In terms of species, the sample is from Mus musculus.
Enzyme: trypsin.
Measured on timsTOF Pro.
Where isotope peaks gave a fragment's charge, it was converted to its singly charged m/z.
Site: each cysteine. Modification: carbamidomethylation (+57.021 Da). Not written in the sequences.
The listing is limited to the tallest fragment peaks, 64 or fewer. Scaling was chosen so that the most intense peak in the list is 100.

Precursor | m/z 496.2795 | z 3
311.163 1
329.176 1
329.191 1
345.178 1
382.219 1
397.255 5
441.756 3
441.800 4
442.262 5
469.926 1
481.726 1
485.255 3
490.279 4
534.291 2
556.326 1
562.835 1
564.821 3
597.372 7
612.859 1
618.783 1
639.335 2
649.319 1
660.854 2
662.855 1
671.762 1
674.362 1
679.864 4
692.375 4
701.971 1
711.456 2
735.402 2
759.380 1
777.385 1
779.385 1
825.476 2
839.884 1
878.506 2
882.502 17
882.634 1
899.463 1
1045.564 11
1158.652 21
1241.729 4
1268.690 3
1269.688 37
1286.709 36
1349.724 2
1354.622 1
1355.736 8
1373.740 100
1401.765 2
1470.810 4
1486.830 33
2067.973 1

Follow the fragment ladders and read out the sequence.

Precursor m/z = 496.2795, charge = 3+, neutral mass = 1485.817 Da.

y series, read from the C-terminus, starting from water plus a proton (19.018):
y 397.255: +378.237 = residues left unassigned
y 597.372: +200.117 = a gap, perhaps L/I + S, or T + V
y 825.476: +228.104 = a gap, perhaps D + L/I, or E + V, or M + P, or N + N
y 882.502: +57.026 = G
y 1045.564: +163.062 = Y
y 1158.652: +113.088 = L/I
y 1286.709: +128.057 = Q
y 1373.740: +87.031 = S
Gap between the last y ion and the whole peptide (MH+): 113.08 = L/I

b fragments, read from the N-terminus, starting with one proton (1.007):
b 329.176: +328.169 = residues left unassigned
b 442.262: +113.086 = L/I
b 777.385: +335.123 = residues left unassigned

Across the two ladders, b 777.385 to the complement of y 825.476: 115.03 = D
Across the two ladders, b 777.385 to the complement of y 597.372: 113.07 = L/I

So far the sequence reads LSQLYGDL{200.117}{378.237}, with masses in place of the unread parts. I and L are not distinguished.

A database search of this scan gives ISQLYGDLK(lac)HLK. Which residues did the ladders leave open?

200.117 = K(lac) (calculated 200.116)
378.237 = HLK (calculated 378.238)
Its calculated mass is 1485.819 Da, and the precursor gives 1485.817.

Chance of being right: 90%
Fragment assignments:
y3: 397.255
y4: 597.372
y6: 825.476
y7: 882.502
y7++: 441.756
y8: 1045.564
y9: 1158.652
y10: 1286.709
y11: 1373.740
b3: 329.176
b4: 442.262
b7: 777.385
y10-H2O: 1268.690
y10-NH3: 1269.688
y11-H2O: 1355.736
p-H2O+++: 490.279
p: 1486.830